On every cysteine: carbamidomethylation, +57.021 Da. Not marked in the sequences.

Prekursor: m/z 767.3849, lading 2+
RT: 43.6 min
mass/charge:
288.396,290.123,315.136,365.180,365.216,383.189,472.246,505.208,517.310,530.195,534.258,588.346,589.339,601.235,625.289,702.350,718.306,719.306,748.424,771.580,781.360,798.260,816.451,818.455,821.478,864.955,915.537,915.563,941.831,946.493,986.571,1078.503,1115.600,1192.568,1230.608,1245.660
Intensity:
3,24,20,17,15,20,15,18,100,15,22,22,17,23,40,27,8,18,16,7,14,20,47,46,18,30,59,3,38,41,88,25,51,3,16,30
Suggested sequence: SMAEEAVDLALATGR (90%)
Formula: C63H108N18O24S | Precursor error: +3.1 ppm | Explained intensity: 42% | Bonds covered: 6 of 14 | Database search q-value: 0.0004 | Source protein: glycerol-3-phosphate dehydrogenase (CHLRE_13g577450v5, A0A2K3D061) | Protein positions: 486-500 | Taxon: Chlamydomonas reinhardtii | Observed mass: 1532.755 Da | Residues the ladder does not order: S1-E4, D8-L9, L11-R15
Ion assignments: 517.310 [y5]; 588.346 [y6]; 816.451 [y8]; 915.537 [y9]; 986.571 [y10]; 1115.600 [y11]; 718.306 [b7]; 530.195 [b5-H2O]; 601.235 [b6-H2O]

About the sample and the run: The sample was sourced from Chlamydomonas reinhardtii. The sample: material: purified mitochondria; extract: immunoprecipitation eluate. The protease here was trypsin. For these measurements the instrument was Q Exactive.